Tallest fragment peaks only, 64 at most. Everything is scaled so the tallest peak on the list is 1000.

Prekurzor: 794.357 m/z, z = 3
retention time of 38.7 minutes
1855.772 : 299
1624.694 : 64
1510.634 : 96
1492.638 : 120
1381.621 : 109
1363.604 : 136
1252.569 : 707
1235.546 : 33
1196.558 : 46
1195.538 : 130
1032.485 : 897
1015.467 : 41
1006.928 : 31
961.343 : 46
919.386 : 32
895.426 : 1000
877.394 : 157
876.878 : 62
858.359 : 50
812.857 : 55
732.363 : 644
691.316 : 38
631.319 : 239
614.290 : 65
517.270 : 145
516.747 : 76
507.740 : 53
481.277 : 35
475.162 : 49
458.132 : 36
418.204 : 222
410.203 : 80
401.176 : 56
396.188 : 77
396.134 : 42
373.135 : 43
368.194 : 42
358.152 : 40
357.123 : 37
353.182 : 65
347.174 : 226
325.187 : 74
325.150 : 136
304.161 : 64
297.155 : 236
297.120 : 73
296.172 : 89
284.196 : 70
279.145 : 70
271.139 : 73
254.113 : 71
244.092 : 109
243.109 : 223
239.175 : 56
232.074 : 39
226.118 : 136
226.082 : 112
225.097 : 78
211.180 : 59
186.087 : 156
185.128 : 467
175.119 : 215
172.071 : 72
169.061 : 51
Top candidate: AIANGVCGANEEGYHYTNVNER - near certain
PTMs: none
Formula: C99H149N31O36S
Matched intensity: 77%
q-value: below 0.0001
Protein match: Proline--tRNA ligase (proS, A0A0B6ACI4)
Residues: 352-373
Precursor neutral mass: 2380.049 Da
Fragment annotation:
172.07,int NG
175.12,y1+
185.13,b2+
186.09,int AN
226.08,int NE-H2O
232.07,int CGA
243.11,int ANG
244.09,int NE
271.14,int NGV
304.16,y2+
353.18,b4-NH3+
358.15,int GYH
373.14,int NEE
401.18,y3-NH3+
410.20,b5-NH3+
418.20,y3+
507.74,y8-H2O++
516.75,y8++
517.27,y4+
614.29,y5-NH3+
631.32,y5+
691.32,y11++
732.36,y6+
812.86,y13++
876.88,y15++
895.43,y7+
919.39,y16-H2O++
1015.47,y8-NH3+
1032.49,y8+
1195.54,y9+
1235.55,y10-NH3+
1252.57,y10+
1363.60,y11-H2O+
1381.62,y11+
1492.64,y12-H2O+
1510.63,y12+
1624.69,y13+
1855.77,y16+

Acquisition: Sample from Priestia megaterium NBRC 15308 = ATCC 14581. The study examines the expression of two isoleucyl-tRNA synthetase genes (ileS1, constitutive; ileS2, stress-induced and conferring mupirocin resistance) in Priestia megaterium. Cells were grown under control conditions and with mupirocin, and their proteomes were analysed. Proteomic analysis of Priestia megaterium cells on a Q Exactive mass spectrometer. Experimental condition: strain: NBRC 15308 (ATCC 14581). The proteins had been digested by trypsin. Instrument for these spectra: Q Exactive.